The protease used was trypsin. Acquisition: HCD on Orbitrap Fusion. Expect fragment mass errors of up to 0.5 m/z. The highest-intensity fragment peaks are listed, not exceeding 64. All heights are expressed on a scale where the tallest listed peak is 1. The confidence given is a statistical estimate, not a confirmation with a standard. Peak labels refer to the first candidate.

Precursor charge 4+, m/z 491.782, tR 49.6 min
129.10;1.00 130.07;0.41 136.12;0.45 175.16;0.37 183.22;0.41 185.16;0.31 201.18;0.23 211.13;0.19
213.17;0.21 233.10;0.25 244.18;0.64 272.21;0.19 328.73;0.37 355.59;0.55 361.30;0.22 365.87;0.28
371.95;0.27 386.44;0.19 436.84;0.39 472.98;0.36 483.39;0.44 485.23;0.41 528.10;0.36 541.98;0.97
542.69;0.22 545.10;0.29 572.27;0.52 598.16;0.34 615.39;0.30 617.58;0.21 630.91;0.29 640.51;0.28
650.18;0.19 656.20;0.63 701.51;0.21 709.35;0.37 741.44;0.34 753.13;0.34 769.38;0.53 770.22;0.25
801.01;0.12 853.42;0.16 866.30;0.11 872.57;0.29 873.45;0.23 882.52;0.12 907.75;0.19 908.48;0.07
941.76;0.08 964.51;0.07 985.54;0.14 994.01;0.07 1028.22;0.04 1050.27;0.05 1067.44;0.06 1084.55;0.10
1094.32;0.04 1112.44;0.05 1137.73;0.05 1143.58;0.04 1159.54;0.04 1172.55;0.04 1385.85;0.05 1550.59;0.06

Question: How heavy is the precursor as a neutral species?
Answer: 1963.099 Da, obtained as 4 × (m/z − 1.00728).

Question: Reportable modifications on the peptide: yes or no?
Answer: No.

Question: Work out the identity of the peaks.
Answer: 175.16: y1, 572.27: y5, 709.35: y6, 872.57: y7, 985.54: y8, 541.98: y9^2, 598.16: y10^2, 617.58: y15^3, 528.10: b4, 656.20: b5, 328.73: b5^2, 769.38: b6, 882.52: b7, 436.84: y7^2 or y11^3, 136.12: imm Y, 770.22: b6 13C

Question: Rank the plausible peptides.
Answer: LREEQLLPIYHQVAVR 99%

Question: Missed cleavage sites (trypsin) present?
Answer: 1, C-terminal to R2.

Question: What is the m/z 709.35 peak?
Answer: The peak at m/z 709.35 is assigned to y6, which represents the last 6 residues (HQVAVR), charge 1+.